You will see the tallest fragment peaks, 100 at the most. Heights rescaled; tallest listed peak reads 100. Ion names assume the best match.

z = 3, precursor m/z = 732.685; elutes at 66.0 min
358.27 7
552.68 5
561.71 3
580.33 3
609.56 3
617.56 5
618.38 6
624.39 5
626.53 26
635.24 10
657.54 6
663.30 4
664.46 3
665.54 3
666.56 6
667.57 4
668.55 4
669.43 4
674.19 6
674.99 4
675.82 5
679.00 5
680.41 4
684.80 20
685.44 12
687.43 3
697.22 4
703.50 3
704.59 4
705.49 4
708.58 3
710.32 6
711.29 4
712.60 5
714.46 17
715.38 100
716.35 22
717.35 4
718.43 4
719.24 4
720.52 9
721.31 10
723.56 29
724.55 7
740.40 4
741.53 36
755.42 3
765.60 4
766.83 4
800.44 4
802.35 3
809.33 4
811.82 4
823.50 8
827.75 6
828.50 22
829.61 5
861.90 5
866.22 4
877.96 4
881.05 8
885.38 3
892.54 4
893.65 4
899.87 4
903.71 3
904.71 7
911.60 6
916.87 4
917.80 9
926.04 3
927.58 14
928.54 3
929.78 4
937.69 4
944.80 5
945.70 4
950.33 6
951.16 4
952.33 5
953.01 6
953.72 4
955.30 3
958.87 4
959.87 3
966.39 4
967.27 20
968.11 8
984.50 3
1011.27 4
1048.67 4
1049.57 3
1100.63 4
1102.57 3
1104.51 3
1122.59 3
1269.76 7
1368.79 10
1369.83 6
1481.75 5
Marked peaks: 715.38 y7, 741.53 b13++, 626.53 b11-H2O++, 716.35 y7 M+1, 828.50 y8, 684.80 b12++, 927.58 y9, 1368.79 b12, 635.24 b11++, 618.38 y6, 1369.83 b12 M+1, 829.61 y8 M+1, 1481.75 b13, 892.54 b8, 928.54 y9 M+1, 1122.59 b10
Likeliest peptide: QLATEEGYETFVIPDDVGGR, 0.90
Modifications: none; Elemental formula: C96H146N24O35; Cleavages seen: 6 of 19; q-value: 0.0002; Species: Clostridioides difficile; Residues the ladder does not order: Q1-Y8, E9-T10, D15-R20

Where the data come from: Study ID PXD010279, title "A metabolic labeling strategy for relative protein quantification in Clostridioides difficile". The sample analysed here came from Clostridioides difficile 630. Sample conditions: strain: 630Δerm; material: cells; extract: cytosolic protein fraction; medium: brain heart infusion (BHI) complex medium; time: late exponential phase; internal standard: 15N-labelled cells grown on 15N-CDCM. Cleaved with trypsin. Data were collected with CID fragmentation on LTQ Orbitrap Velos. MS2 resolution: low (0.5 m/z tolerance).